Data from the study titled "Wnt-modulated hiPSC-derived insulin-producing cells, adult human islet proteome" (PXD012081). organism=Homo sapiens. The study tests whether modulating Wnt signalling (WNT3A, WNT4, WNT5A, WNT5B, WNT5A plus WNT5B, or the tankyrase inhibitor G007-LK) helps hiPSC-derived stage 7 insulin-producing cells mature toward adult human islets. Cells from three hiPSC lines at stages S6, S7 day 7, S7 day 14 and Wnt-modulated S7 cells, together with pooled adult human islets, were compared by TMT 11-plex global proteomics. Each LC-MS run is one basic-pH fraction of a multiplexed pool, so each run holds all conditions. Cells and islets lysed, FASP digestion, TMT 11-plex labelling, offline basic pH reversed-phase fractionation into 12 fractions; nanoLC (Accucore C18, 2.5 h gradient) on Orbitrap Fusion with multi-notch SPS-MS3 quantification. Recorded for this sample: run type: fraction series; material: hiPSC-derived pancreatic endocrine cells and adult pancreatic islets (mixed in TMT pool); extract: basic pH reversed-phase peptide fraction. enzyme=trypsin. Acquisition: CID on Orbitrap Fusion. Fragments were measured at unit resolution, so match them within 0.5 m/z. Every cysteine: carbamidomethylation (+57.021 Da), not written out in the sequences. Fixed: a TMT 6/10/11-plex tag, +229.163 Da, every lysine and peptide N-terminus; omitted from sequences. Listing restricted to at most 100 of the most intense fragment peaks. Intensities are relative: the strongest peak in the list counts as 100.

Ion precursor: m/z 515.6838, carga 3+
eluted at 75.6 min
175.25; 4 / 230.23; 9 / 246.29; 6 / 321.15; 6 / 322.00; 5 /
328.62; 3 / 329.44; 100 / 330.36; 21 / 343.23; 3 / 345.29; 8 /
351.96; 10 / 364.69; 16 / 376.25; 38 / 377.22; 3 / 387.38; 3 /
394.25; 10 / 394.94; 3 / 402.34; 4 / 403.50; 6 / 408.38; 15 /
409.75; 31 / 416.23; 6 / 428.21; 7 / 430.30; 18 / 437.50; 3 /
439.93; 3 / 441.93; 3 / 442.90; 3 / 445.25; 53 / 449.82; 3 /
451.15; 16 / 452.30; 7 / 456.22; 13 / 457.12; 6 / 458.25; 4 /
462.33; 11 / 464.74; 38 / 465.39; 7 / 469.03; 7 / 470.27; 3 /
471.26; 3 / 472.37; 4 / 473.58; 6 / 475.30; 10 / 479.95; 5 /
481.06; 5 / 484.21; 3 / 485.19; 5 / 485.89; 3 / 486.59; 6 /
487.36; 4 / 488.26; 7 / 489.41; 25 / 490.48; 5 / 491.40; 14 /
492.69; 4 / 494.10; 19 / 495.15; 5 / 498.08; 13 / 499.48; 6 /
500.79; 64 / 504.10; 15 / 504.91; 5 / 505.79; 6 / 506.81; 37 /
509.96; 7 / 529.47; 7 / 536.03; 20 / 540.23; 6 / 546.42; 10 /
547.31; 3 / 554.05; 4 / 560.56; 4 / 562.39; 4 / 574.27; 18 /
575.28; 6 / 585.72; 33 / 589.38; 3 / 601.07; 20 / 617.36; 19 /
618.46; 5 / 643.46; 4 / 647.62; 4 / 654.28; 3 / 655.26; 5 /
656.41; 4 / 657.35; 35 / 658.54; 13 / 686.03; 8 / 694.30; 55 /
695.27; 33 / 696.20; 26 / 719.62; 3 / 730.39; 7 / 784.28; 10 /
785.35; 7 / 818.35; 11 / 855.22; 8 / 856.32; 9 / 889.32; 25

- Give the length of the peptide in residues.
  8 amino acid residues.

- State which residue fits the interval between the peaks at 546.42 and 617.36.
  A difference of 70.94 is observed; it matches alanine (A), residue mass 71.04.

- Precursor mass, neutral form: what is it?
  Evaluating 3 × (m/z − 1.00728) gives 1544.030 Da.

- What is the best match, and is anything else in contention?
  DKLLAAVK
P(correct): 0.98

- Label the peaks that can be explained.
  b1+	345.29
b2++	351.96
y1+	376.25
y1+ iso1	377.22
b3++	408.38
b4++	464.74
y2+	475.30
b5-H2O++	491.40
b5++	500.79
b6++	536.03
y3+	546.42
y3+ iso1	547.31
b7++	585.72
y7++	601.07
y4+	617.36
y4+ iso1	618.46

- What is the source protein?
  Kinectin (KTN1, Q86UP2), residues 338 to 345.

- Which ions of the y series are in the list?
  y1, y2, y3, y4 and y7.